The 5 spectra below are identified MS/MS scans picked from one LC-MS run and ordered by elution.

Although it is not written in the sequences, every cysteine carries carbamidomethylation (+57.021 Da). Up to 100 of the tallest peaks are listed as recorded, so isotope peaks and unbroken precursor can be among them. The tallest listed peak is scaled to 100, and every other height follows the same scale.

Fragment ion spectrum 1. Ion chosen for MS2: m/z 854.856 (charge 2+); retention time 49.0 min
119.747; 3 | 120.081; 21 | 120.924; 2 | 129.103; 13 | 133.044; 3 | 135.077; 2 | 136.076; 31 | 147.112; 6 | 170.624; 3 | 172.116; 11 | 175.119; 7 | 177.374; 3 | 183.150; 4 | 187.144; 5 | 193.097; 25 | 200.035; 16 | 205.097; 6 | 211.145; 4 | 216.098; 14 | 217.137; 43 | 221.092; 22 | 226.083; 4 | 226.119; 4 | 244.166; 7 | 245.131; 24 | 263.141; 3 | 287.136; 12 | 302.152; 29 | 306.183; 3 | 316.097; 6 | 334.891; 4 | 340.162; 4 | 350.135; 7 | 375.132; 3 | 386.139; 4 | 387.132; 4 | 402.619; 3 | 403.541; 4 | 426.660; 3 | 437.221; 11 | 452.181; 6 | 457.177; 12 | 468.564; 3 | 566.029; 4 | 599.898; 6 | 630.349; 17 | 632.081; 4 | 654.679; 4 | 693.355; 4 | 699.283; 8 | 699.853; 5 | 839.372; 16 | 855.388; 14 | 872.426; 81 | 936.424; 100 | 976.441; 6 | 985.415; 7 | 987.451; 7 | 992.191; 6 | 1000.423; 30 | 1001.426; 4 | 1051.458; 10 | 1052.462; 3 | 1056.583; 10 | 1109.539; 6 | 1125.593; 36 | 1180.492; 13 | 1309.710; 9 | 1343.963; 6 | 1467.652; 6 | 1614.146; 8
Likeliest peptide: MLGYEDPGFTEM(+15.99)M(+15.99)R
ID confidence: good, 90%
Interpreted peaks: 175.119 [y1] | 699.283 [y5] | 452.181 [y7++] | 1000.423 [y8] | 245.131 [b2] | 302.152 [b3] | 839.372 [y7-CH4SO] | 936.424 [y8-CH4SO] | 1180.492 [y10-CH4SO] | 217.137 [a2] | 350.135 [internal GYE] | 120.081 [Imm-F] | 136.076 [Imm-Y] | 1001.426 [y8 iso1]

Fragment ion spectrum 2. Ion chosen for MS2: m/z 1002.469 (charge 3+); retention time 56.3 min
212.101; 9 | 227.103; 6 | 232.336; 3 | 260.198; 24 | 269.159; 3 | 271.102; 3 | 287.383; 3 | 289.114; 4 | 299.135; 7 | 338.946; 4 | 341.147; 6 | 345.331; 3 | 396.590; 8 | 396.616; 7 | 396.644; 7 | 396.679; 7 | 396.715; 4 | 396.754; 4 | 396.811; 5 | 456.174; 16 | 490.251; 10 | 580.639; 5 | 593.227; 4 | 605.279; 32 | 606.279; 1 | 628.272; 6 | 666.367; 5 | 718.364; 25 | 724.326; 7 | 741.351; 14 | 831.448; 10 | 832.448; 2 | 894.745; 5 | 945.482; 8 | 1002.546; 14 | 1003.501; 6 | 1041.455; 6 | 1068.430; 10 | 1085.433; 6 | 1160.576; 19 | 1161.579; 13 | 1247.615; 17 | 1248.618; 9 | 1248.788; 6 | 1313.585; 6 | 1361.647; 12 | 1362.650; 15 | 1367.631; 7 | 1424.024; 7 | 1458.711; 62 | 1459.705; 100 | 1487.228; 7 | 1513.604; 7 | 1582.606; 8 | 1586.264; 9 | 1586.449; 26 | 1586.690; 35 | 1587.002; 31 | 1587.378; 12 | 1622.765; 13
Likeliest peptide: VSPENDLNNSNSIYPNSSQNLIDDDIK
ID confidence: good, 90%
Interpreted peaks: 260.198 [y2] | 490.251 [y4] | 605.279 [y5] | 718.364 [y6] | 831.448 [y7] | 1160.576 [y10] | 1247.615 [y11] | 1361.647 [y12] | 1458.711 [y13] | 289.114 [internal SNS] | 299.135 [internal PNS] | 341.147 [internal PEN] | 456.174 [internal PEND] | 628.272 [internal PNSSQN] | 606.279 [y5 iso1] | 832.448 [y7 iso1] | 1161.579 [y10 iso1] | 1248.618 [y11 iso1] | 1362.650 [y12 iso1] | 1459.705 [y13 iso1]

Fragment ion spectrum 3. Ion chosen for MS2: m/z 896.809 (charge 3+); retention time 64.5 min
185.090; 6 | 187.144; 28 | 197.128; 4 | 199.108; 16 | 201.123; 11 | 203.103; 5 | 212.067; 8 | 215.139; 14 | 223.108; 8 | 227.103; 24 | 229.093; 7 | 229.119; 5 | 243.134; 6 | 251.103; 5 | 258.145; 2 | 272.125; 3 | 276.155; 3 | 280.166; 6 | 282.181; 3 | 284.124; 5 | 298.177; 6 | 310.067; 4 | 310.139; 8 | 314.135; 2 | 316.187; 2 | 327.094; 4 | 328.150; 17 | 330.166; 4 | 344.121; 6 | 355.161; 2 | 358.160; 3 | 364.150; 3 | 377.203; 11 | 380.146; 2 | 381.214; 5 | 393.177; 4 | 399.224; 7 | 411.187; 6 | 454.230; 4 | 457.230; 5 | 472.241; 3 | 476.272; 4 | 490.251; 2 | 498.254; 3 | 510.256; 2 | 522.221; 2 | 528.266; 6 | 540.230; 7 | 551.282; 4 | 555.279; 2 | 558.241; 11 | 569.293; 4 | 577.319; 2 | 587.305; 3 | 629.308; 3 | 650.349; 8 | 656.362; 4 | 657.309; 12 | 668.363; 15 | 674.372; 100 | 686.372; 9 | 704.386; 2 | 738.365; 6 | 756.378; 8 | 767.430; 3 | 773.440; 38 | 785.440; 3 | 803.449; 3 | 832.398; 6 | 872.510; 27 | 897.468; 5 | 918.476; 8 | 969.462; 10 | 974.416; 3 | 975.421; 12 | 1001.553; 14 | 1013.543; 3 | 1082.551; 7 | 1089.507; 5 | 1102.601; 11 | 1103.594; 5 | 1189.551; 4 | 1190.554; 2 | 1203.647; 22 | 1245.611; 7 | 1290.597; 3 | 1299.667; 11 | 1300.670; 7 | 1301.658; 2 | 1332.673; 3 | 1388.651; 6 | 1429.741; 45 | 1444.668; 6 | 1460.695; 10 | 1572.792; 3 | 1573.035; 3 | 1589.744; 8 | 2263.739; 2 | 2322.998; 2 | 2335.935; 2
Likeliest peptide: TITTSTVVDIEVPETTEVVPTVTEK
ID confidence: firm, 99%
Interpreted peaks: 276.155 [y2] | 377.203 [y3] | 476.272 [y4] | 577.319 [y5] | 674.372 [y6] | 773.440 [y7] | 872.510 [y8] | 1001.553 [y9] | 1102.601 [y10] | 1203.647 [y11] | 1429.741 [y13] | 215.139 [b2] | 316.187 [b3] | 704.386 [b7] | 803.449 [b8] | 918.476 [b9] | 258.145 [y2-H2O] | 656.362 [y6-H2O] | 197.128 [b2-H2O] | 298.177 [b3-H2O] | 399.224 [b4-H2O] | 587.305 [b6-H2O] | 686.372 [b7-H2O] | 785.440 [b8-H2O] | 1013.543 [b10-H2O] | 187.144 [a2] | 199.108 [internal PT] | 201.123 [internal TV] | 203.103 [internal TT] | 227.103 [internal PE] | 229.119 [internal DI] | 243.134 [internal IE] | 310.139 [internal PET-H2O] | 328.150 [internal PET] | 330.166 [internal TEV] | 358.160 [internal DIE] | 457.230 [internal VDIE] | 528.266 [internal PTVTE] | 558.241 [internal PETTE] | 657.309 [internal PETTEV]
Another precursor seems to contribute: NNDPALTDFIESQYLHEQEDAIK [z=3] - 229.093 [b2] | 344.121 [b3] | 832.398 [y7] | 969.462 [y8] | 1082.551 [y9] | 1245.611 [y10] | 1460.695 [y12] | 1589.744 [y13]

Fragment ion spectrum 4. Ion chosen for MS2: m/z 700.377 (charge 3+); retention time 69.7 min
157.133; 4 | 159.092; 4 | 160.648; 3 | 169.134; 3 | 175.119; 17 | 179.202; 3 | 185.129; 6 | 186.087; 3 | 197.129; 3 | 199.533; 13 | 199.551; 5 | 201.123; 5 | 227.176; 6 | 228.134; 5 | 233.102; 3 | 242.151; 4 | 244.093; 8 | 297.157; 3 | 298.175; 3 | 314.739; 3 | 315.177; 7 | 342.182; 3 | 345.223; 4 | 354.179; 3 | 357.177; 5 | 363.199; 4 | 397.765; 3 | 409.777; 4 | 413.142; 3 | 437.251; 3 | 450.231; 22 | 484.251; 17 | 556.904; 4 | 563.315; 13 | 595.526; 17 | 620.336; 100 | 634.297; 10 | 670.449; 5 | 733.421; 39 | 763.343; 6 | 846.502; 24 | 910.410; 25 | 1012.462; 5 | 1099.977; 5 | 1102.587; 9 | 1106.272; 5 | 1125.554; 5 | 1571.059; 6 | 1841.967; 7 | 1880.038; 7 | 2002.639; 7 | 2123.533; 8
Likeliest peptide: ADAGLNNIQDLQLLGLSTSR
ID confidence: good, 90%
Interpreted peaks: 175.119 [y1] | 363.199 [y3] | 450.231 [y4] | 563.315 [y5] | 620.336 [y6] | 733.421 [y7] | 846.502 [y8] | 1012.462 [b10] | 1125.554 [b11] | 201.123 [internal LS] | 227.176 [internal LL] | 228.134 [internal LN] | 242.151 [internal IQ] | 244.093 [internal QD] | 357.177 [internal IQD]

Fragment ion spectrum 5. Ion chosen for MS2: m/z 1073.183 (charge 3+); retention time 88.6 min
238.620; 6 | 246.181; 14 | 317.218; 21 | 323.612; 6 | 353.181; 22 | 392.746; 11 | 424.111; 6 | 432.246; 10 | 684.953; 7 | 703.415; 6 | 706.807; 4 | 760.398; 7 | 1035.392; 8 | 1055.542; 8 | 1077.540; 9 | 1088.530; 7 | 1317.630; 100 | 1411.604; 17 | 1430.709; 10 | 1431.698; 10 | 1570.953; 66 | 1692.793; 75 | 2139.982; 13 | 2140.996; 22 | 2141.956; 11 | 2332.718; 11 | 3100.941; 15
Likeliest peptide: AEIEDIREVFDLFDFWDGRDGM(+15.99)IDAVK
ID confidence: good, 90%
Interpreted peaks: 246.181 [y2] | 317.218 [y3] | 432.246 [y4] | 1077.540 [y10] | 1055.542 [b9] | 1317.630 [b11] | 1430.709 [b12] | 1692.793 [b14] | 2140.996 [b17]

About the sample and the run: The sample analysed here came from Schistosoma mansoni. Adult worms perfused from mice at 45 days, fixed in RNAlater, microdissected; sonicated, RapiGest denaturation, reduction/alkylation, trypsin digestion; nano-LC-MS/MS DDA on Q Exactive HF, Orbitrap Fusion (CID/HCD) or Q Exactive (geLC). The sample: material: esophageal fragment; time: adult, 45 days after mouse infection. The peptides result from digestion with trypsin.